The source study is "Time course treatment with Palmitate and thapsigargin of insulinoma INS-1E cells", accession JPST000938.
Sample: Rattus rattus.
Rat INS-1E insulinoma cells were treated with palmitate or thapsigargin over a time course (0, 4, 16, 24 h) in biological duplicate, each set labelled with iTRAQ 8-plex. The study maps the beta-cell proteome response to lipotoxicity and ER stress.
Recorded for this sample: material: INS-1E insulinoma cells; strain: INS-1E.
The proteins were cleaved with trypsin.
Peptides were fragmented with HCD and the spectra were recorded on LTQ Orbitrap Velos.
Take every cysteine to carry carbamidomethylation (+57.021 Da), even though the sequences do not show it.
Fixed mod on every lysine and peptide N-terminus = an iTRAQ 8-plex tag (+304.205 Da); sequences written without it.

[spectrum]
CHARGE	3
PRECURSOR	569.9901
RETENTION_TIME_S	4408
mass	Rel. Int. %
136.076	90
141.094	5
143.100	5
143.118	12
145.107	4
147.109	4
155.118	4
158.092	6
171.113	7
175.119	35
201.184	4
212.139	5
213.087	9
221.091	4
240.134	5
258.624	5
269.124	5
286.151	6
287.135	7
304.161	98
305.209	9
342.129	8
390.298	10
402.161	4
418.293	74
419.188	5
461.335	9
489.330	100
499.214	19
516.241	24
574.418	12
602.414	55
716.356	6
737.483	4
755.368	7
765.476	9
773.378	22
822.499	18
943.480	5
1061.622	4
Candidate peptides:
1. LALYGLGSIPDER (99%)
Modifications: only the fixed ones
Theoretical neutral mass: 1706.9510 Da
Error: -1.5 ppm
Share of listed intensity explained: 94%
Cleavages seen: 11 of 12
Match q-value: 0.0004
Source protein: Double-strand break repair protein MRE11 (Mre11, Q9JIM0)
Position in protein: 176-188
Observed mass: 1706.948 Da
Stretches of unproven order: S8-I9
Peak assignments:
- 175.119: y1
- 304.161: y2
- 419.188: y3
- 516.241: y4
- 258.624: y4(2+)
- 716.356: y6
- 773.378: y7
- 943.480: y9
- 418.293: b1
- 489.330: b2
- 602.414: b3
- 765.476: b4
- 822.499: b5
- 158.092: y1-17
- 286.151: y2-18
- 287.135: y2-17
- 402.161: y3-17
- 499.214: y4-17
- 755.368: y7-18
- 1061.622: b8-18
- 390.298: a1
- 461.335: a2
- 574.418: a3
- 737.483: a4
- 143.118: internal GL-28
- 171.113: internal GL
- 213.087: internal PD
- 221.091: internal YG
- 342.129: internal PDE
- 136.076: imm. Y
- 305.209: tag ion